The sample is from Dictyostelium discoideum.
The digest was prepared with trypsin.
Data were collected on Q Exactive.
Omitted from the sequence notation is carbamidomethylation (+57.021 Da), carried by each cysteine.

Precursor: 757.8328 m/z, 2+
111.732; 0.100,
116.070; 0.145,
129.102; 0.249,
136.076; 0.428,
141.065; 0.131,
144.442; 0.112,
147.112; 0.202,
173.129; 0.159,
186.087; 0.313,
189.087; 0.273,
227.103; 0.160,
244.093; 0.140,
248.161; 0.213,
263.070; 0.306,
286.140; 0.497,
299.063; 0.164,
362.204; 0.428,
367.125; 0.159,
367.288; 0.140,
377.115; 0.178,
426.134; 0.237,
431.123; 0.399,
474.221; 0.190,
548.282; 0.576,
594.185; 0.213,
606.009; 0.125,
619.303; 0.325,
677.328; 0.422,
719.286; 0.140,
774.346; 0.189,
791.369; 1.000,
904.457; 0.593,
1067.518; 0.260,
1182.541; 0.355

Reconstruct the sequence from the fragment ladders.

The precursor m/z of 757.8328 at charge 2+ translates to a neutral mass of 1513.651 Da.

Start at 19.018 (water plus a proton) and follow the y series from the C-terminus:
y1 147.112: +128.094 = K
y2 248.161: +101.049 = T
y3 362.204: +114.043 = N
y4 548.282: +186.078 = W
y5 677.328: +129.046 = E
y6 791.369: +114.041 = N
y7 904.457: +113.088 = L/I
y8 1067.518: +163.061 = Y
y9 1182.541: +115.023 = D
Remaining mass between the last y ion and MH+: 332.12 = an open gap

That gives {332.12}DYLNEWNTK; these steps do not settle the rest. Each L may be isoleucine.

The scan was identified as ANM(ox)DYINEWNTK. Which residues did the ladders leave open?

332.12: ANM(ox), 332.115 by calculation
Calculated mass 1513.651 Da; observed 1513.651 Da.

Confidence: confident, 99%
Explained peaks: 147.112 = y1 | 248.161 = y2 | 362.204 = y3 | 548.282 = y4 | 677.328 = y5 | 791.369 = y6 | 904.457 = y7 | 1067.518 = y8 | 1182.541 = y9 | 186.087 = b2 | 129.102 = y1-H2O | 774.346 = y6-NH3 | 431.123 = b4-NH3 | 594.185 = b5-NH3 | 244.093 = int(NE) | 263.070 = int(M(ox)D) | 377.115 = int(NM(ox)D) | 426.134 = int(M(ox)DY) | 136.076 = Imm-Y